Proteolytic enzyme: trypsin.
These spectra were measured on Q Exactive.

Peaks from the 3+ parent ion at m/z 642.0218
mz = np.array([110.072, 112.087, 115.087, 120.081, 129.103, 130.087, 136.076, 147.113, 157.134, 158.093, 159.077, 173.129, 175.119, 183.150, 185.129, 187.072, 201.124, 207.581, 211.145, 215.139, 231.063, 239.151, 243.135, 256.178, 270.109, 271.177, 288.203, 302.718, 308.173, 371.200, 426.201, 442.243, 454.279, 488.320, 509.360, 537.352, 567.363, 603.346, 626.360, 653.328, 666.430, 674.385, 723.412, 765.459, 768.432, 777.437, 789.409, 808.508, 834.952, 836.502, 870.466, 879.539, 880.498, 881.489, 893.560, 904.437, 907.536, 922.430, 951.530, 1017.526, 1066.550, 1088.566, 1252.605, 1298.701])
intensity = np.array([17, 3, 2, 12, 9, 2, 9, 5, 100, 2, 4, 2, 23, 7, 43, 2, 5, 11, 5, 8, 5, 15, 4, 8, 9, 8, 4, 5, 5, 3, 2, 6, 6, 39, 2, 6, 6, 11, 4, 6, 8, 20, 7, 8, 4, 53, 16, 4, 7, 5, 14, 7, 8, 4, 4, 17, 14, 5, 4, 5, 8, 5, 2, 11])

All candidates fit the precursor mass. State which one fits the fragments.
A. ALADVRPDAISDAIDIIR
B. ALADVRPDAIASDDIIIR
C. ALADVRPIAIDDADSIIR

ALADVRPIAIDDADSIIR, listed as C. Matched b and y ions stand at 9 for A, 9 for B and 18 for C.

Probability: 99%
Explained peaks: 175.119 -> y1, 288.203 -> y2, 488.320 -> y4, 603.346 -> y5, 674.385 -> y6, 789.409 -> y7, 904.437 -> y8, 1017.526 -> y9, 1088.566 -> y10, 1298.701 -> y12, 777.437 -> y14++, 834.952 -> y15++, 870.466 -> y16++, 185.129 -> b2, 626.360 -> b6, 723.412 -> b7, 836.502 -> b8, 907.536 -> b9, 158.093 -> y1-NH3, 271.177 -> y2-NH3, 768.432 -> y14-H2O++, 157.134 -> a2, 808.508 -> a8, 879.539 -> a9, 159.077 -> AD-CO internal, 173.129 -> SI-CO internal, 183.150 -> PI-CO internal, 187.072 -> AD internal, 201.124 -> SI internal, 211.145 -> PI internal, 231.063 -> DD internal, 256.178 -> VR internal, 442.243 -> ADVR internal, 112.087 -> imm. R-NH3